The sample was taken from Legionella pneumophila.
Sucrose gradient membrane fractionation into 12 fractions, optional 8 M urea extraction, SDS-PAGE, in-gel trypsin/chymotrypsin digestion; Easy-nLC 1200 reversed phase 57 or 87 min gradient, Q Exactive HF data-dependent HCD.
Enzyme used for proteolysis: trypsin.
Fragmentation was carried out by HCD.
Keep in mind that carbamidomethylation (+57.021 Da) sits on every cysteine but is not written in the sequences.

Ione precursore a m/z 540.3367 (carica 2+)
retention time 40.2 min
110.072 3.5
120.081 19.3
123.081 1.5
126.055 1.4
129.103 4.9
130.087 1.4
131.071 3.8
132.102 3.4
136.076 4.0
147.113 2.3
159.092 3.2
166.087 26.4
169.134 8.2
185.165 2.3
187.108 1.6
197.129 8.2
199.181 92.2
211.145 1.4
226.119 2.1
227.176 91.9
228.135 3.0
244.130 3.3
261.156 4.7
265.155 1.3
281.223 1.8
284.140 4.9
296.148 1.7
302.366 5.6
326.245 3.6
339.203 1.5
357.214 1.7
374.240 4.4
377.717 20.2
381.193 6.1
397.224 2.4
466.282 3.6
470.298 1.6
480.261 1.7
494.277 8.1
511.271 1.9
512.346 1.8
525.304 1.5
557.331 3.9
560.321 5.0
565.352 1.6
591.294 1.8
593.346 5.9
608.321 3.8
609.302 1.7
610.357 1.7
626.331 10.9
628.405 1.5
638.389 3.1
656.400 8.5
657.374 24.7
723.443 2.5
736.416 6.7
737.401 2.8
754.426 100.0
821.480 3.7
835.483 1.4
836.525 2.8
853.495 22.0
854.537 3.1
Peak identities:
y1 147.113
y2 261.156
y3 374.240
y4 560.321
y5 657.374
y6 754.426
y6^2 377.717
y7 853.495
b2 227.176
b3 326.245
y1-H2O 129.103
y1-NH3 130.087
y2-NH3 244.130
y3-NH3 357.214
y6-NH3 737.401
a2 199.181
int(VP-CO) 169.134
int(VP) 197.129
int(IN) 228.135
int(PW) 284.140
int(PPW) 381.193
int(PWI) 397.224
int(VPPW) 480.261
int(PPWI) 494.277
int(PWIN) 511.271
int(PPWIN) 608.321
imm W 159.092
Sequence: LIVPPWINK (confident, 99%)
Modified residues: none
Elemental formula: C54H86N12O11
Mass error: +4.6 ppm
Explained intensity: 74%
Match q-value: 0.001
Precursor neutral mass: 1078.659 Da
Peptide ends: one end was not made by the enzyme
Order not fixed by the main ion series: none